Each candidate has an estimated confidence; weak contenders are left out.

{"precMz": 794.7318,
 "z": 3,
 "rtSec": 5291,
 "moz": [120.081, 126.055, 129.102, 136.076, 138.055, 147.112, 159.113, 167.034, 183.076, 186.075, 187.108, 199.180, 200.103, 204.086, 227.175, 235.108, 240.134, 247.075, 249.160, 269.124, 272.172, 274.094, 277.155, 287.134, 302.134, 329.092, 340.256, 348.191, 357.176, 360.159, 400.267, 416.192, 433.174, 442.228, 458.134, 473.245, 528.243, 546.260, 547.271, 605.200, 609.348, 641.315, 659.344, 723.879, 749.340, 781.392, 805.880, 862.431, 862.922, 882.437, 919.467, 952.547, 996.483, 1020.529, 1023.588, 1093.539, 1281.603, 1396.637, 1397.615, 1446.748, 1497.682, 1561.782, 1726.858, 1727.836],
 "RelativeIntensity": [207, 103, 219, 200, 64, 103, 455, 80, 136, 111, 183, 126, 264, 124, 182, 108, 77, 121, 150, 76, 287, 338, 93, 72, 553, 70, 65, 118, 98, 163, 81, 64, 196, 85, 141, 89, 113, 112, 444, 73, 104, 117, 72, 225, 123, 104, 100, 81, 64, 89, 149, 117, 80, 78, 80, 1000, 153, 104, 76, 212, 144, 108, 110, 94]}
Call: SVDMIILLTDGMPNSGESHLPR
Estimated probability: 0.99
Modifications: none; Chemical formula: C101H168N28O34S2; Theoretical neutral mass: 2381.1719 Da; Precursor mass error: +0.7 ppm; Bonds covered: 14 of 21; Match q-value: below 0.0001; Precursor neutral mass: 2381.174 Da; Order not shown by the fragments: S1-V2, G11-M12, S15-E17, S18-L20, P21-R22
Peaks accounted for:
1093.539: y10
302.134: b3
159.113: a2
547.271: y10 2+
272.172: y2
433.174: b4
187.108: b2
227.175: internal II
360.159: internal DMI
1281.603: y12
1497.682: y14
199.180: internal II-CO
749.340: y14 2+
247.075: internal DM
641.315: y12 2+
528.243: b5-H2O
546.260: b5
1396.637: y13
609.348: y5
805.880: y15 2+
882.437: y8
473.245: internal DMII
862.431: y16 2+
996.483: y9
659.344: b6
340.256: internal IIL

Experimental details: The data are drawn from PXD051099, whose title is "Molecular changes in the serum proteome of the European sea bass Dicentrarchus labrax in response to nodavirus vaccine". The specimen is from Dicentrarchus labrax. Sample conditions: material: blood serum. Digestion protease: trypsin. Instrument | Orbitrap Exploris 480.